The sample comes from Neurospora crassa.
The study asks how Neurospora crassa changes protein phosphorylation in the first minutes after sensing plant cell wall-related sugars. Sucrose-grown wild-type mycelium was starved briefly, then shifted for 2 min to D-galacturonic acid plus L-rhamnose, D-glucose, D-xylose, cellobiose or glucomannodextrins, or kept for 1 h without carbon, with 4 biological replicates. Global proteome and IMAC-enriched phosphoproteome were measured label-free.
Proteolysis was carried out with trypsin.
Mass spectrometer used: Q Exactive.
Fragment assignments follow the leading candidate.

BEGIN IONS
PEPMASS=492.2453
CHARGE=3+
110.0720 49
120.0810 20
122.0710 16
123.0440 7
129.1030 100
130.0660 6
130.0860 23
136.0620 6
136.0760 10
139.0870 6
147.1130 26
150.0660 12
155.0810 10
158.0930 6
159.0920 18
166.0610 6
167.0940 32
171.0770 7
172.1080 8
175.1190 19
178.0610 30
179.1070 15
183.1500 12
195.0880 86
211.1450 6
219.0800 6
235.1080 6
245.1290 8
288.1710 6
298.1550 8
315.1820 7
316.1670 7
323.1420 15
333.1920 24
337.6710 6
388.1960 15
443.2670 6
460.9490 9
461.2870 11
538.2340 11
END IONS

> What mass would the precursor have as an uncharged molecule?
First m/z − 1.00728, then × 3: 1473.714 Da.

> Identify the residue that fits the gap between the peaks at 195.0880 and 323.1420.
With a residue mass of 128.0586, glutamine (Q) matches the gap of 128.0540.

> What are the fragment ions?
  110.07 imm. H
  129.10 y1-H2O
  130.09 y1-NH3
  147.11 y1
  159.09 imm. W
  167.09 a2
  183.15 PI-CO internal
  195.09 b2
  211.15 PI internal
  315.18 y2-H2O
  316.17 y2-NH3
  323.14 b3
  333.19 y2
  461.29 y3
  538.23 b6

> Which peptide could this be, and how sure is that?
GHQASGVS[Phospho]PIKWK
Reliability: almost certain

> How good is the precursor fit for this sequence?
Theory gives m/z 492.2449; the error is then +0.7 ppm.

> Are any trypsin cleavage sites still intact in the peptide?
1 altogether: after K11.

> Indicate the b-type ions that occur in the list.
b2, b3 and b6.

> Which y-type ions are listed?
y1, y2 and y3.